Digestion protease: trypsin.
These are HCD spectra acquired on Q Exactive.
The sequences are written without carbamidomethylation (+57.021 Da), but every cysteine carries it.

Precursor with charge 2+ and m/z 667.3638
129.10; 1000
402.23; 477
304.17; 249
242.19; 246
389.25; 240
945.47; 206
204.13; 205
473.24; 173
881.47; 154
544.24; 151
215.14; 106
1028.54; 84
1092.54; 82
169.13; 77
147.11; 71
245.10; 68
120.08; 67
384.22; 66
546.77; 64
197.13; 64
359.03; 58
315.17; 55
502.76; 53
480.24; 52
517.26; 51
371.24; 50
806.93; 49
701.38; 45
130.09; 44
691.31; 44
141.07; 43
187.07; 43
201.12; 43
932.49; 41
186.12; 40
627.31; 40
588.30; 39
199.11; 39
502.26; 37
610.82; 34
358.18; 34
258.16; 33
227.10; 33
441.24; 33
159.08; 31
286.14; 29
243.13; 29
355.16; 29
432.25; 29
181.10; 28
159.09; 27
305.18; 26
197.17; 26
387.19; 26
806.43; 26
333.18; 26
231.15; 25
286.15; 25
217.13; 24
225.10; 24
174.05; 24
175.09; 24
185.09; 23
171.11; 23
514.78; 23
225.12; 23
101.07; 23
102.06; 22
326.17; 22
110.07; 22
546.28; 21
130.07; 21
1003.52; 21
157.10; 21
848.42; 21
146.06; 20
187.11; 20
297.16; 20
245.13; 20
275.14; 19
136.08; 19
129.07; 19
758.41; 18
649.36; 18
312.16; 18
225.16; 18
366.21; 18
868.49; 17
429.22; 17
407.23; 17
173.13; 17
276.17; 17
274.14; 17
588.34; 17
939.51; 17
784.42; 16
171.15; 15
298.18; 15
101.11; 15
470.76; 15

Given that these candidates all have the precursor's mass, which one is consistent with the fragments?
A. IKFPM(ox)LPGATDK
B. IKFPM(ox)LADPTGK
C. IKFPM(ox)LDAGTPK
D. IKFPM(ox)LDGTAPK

B = IKFPM(ox)LADPTGK.

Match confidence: 0.99
Fragment assignments:
m/z 129.10: y1-H2O
m/z 402.23: y4
m/z 242.19: b2
m/z 389.25: b3
m/z 945.47: y9
m/z 204.13: y2
m/z 473.24: y9++
m/z 881.47: y9-CH4SO
m/z 544.24: internal PM(ox)LAD
m/z 1028.54: y10-CH4SO
m/z 1092.54: y10
m/z 147.11: y1
m/z 120.08: immonium F
m/z 384.22: y4-H2O
m/z 546.77: y10++
m/z 517.26: y5
m/z 371.24: b3-H2O
m/z 701.38: y7
m/z 130.09: y1-NH3
m/z 932.49: b8
m/z 186.12: y2-H2O
m/z 588.30: y6
m/z 610.82: y11++
m/z 358.18: internal PM(ox)L
m/z 441.24: y9-CH4SO++
m/z 286.14: y6-NH3++
m/z 305.18: y3
m/z 514.78: y10-CH4SO++
m/z 848.42: y8
m/z 187.11: y2-NH3
m/z 225.16: b2-NH3
m/z 868.49: b8-CH4SO
m/z 429.22: internal PM(ox)LA
m/z 784.42: y8-CH4SO
m/z 101.11: immonium K